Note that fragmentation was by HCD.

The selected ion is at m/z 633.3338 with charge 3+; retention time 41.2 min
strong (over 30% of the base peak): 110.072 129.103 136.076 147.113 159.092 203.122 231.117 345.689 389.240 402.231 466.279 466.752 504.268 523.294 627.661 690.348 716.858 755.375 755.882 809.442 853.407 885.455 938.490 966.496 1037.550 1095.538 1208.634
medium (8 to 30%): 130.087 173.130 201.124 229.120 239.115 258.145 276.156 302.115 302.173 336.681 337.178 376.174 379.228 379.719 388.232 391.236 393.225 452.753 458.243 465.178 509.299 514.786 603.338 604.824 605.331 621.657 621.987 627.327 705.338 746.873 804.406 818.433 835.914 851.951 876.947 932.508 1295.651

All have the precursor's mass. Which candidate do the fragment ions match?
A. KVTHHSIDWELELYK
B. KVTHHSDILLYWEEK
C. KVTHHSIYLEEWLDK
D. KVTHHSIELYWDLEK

Choose D, KVTHHSIELYWDLEK. Matches among the b and y ions: 13 for A, 12 for B, 15 for C and 22 for D.

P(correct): 0.99
Fragment ions: 110.072 = H immonium; 129.103 = y1-H2O; 130.087 = y1-NH3; 136.076 = Y immonium; 147.113 = y1; 159.092 = W immonium; 173.130 = int(VT-CO); 201.124 = int(VT); 229.120 = int(DL); 239.115 = int(TH); 258.145 = y2-H2O; 276.156 = y2; 302.115 = int(WD); 302.173 = b5++; 336.681 = b6-H2O++; 337.178 = b6-NH3++; 345.689 = b6++; 376.174 = int(THH); 389.240 = y3; 393.225 = b7-H2O++; 402.231 = b7++; 458.243 = b8-NH3++; 465.178 = int(YWD); 466.279 = b4; 466.752 = b8++; 504.268 = y4; 514.786 = b9-NH3++; 523.294 = b9++; 603.338 = b5; 604.824 = b10++; 605.331 = b10++ 13C; 627.327 = p-H2O+++; 627.661 = p-NH3+++; 690.348 = y5; 716.858 = y11++; 746.873 = b12-NH3++; 755.375 = b12++; 755.882 = b12++ 13C; 835.914 = y13++; 853.407 = y6; 885.455 = y14++; 966.496 = y7; 1095.538 = y8; 1208.634 = b10; 1295.651 = y10